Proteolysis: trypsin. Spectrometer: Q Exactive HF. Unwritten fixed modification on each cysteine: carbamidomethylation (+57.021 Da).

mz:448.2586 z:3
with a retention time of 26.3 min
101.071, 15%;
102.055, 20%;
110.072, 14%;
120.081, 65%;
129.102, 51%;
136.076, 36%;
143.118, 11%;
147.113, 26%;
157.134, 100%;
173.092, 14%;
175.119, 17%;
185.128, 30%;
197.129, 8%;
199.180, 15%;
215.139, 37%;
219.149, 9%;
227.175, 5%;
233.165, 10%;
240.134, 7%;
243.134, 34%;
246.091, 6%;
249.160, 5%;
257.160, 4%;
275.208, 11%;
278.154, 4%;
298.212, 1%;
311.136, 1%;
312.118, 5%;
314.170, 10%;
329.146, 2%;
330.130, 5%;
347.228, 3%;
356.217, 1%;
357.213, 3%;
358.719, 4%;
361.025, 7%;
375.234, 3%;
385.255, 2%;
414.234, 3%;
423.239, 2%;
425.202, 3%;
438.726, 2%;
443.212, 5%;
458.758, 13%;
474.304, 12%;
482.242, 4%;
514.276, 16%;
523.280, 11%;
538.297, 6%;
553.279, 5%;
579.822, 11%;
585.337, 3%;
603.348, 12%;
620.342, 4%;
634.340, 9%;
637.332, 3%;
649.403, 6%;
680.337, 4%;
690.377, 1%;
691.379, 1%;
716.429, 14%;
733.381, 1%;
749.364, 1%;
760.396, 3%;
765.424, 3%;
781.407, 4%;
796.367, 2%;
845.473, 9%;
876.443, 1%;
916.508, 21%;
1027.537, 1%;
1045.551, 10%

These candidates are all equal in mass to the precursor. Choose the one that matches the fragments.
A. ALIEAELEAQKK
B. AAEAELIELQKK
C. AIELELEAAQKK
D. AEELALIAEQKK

Which one? A, ALIEAELEAQKK. The b and y ion matches total 15 for A, 2 for B, 8 for C and 7 for D.

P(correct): 99%
Annotated peaks:
- 101.071: immonium Q
- 102.055: immonium E
- 129.102: y1-H2O
- 147.113: y1
- 157.134: a2
- 185.128: b2
- 275.208: y2
- 298.212: b3
- 311.136: internal-EAQ-H2O
- 312.118: internal-EAE-H2O
- 314.170: internal-IEA
- 329.146: internal-EAQ
- 330.130: internal-EAE
- 356.217: internal-LIE
- 358.719: y6^2+
- 385.255: y3-H2O
- 414.234: y7-H2O^2+
- 423.239: y7^2+
- 443.212: internal-IEAE
- 458.758: y8^2+
- 474.304: y4
- 514.276: y9-H2O^2+
- 523.280: y9^2+
- 579.822: y10^2+
- 585.337: y5-H2O
- 603.348: y5
- 716.429: y6
- 845.473: y7
- 916.508: y8
- 1027.537: y9-H2O
- 1045.551: y9